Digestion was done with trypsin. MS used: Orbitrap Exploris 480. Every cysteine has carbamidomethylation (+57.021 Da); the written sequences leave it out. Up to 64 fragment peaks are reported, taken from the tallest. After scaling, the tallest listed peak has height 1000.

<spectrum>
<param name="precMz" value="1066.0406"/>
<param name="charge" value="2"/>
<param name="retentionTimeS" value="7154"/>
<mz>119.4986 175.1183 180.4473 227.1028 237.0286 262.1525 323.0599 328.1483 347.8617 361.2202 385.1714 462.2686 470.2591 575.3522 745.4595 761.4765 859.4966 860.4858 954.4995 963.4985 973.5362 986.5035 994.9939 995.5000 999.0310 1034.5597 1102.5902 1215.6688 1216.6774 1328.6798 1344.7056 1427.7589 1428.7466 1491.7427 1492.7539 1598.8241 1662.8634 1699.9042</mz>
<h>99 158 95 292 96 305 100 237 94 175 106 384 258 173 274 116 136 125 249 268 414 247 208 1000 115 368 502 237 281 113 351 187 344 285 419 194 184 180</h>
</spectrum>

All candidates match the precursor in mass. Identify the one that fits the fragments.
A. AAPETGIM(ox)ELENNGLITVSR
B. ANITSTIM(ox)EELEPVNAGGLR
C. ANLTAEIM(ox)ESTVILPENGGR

Best fit: A

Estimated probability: 0.99
Peak assignments:
y1	175.1183
int(PE)	227.1028
y2	262.1525
int(PET)	328.1483
y3	361.2202
int(PETG)	385.1714
y4	462.2686
y5	575.3522
y7	745.4595
y8	859.4966
y9	973.5362
y18-NH3 2+	986.5035
y18 2+	994.9939
y10	1102.5902
y11	1215.6688
y11 isotope	1216.6774
y12	1344.7056
y13	1491.7427
y13 isotope	1492.7539